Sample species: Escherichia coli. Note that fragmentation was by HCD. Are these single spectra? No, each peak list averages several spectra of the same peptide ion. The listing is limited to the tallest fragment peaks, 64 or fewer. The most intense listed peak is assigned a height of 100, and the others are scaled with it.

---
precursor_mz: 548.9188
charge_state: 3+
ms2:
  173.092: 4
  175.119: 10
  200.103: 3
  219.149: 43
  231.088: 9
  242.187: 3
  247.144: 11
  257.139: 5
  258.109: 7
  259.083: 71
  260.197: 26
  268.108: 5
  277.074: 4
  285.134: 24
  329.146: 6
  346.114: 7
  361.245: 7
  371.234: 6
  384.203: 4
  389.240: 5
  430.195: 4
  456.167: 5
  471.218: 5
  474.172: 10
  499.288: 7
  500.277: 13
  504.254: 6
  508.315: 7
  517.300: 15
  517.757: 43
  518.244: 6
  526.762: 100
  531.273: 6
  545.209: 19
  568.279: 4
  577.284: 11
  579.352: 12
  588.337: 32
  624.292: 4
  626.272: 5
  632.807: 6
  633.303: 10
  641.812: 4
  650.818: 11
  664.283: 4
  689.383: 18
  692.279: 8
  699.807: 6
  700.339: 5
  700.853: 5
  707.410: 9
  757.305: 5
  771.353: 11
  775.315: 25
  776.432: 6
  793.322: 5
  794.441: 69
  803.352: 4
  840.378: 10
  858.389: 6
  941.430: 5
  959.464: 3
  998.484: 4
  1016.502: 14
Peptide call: FVFH[Phospho]GGSGSTAQEIK
P(correct): 99%
Mods: phosphorylation on H4; Molecular formula: C70H106N19O25P; Theoretical neutral mass: 1643.7345 Da; Intensity explained: 30%; Bond coverage: 8 of 14; Protein: Fructose-bisphosphate aldolase class 2 (fbaA, P0AB71); Residues: 262-276; Protein's organism: Escherichia coli
Explained peaks: {"260.197": "y2", "389.240": "y3", "517.300": "y4", "588.337": "y5", "689.383": "y6", "517.757": "y11++", "626.272": "y12++", "699.807": "y13++", "247.144": "b2", "242.187": "y2-H2O", "371.234": "y3-H2O", "499.288": "y4-H2O", "1016.502": "y11-H2O", "219.149": "a2", "329.146": "internal-AQE", "430.195": "internal-TAQE"}